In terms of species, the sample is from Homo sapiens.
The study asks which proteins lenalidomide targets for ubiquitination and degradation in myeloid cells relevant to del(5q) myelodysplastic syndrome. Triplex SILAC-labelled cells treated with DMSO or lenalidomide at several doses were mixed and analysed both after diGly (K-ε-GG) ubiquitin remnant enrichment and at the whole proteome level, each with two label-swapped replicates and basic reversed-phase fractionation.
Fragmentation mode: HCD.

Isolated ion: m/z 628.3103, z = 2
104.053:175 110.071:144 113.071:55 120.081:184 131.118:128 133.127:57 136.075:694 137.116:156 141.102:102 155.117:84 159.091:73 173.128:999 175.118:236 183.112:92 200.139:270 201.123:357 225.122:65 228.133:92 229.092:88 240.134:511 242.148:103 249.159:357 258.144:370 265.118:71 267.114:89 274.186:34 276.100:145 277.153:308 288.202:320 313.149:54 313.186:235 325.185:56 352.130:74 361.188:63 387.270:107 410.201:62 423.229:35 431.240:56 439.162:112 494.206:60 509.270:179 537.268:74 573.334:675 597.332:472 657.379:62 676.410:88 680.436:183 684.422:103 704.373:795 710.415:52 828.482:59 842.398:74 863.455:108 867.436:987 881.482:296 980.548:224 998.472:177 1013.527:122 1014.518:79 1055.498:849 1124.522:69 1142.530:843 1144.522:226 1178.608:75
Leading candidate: ISGMYMGELVR [secure]
PTMs: none | Formula: C54H90N14O16S2 | Share of listed intensity explained: 59% | Bonds covered: 9 of 10 | Protein match: Hexokinase-2 (HK2, P52789) | Position in protein: 297-307 | Species: Homo sapiens | Order not fixed by the main ion series: G7-E8
Fragment assignments: imm M at 104.053; imm Y at 136.075; a2 at 173.128; y1 at 175.118; b2-H2O at 183.112; b2 at 201.123; b3-H2O at 240.134; b3 at 258.144; y2 at 274.186; int(SGM) at 276.100; int(GMY) at 352.130; y3 at 387.270; int(SGMY) at 439.162; y5 at 573.334; y6 at 704.373; y7 at 867.436; y8 at 998.472; y9 at 1055.498; y10-H2O at 1124.522; y10 at 1142.530